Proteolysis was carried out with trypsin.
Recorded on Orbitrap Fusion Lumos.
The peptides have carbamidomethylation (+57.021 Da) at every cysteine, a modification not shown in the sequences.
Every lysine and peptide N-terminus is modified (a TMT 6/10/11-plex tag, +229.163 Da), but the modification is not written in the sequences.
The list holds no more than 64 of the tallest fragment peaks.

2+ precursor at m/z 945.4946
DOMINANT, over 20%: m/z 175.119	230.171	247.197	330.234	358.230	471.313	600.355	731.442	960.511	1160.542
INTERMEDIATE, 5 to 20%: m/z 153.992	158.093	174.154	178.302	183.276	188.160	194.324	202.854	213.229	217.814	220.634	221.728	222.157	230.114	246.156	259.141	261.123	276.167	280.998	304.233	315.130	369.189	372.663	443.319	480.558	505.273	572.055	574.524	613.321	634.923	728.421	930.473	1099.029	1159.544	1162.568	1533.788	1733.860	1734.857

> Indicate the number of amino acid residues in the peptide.
Length: 14 residues.

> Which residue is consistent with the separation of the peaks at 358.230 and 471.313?
Delta = 113.083; match: leucine or isoleucine (L/I) (residue mass 113.084).

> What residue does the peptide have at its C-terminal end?
Arginine (R)

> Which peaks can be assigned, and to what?
175.119 [y1+ +R]; 276.167 [y2+ +T]; 505.273 [y4+ +TQ]; 731.442 [y6+ +LL]; 960.511 [y8+ +ND]; 1162.568 [y10+ +SD]; 358.230 [b1+ +Q]; 471.313 [b2+ +L]; 600.355 [b3+ +E]; 728.421 [b4+ +Q]; 930.473 [b6+ +SD]; 1159.544 [b8+ +ND]; 158.093 [y1-NH3+]; 259.141 [y2-NH3+]; 330.234 [a1+]; 443.319 [a2+]; 230.114 [internal-TQ]; 230.171 [cleaved tag]; 1160.542 [b8+ M+1]

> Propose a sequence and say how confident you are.
#1 QLEQSDNDLLTQTR	99%

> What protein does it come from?
RUN and FYVE domain-containing 2 (Rufy2, Q8BR30), residues 398 to 411.

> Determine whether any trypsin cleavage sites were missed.
Missed sites: 0.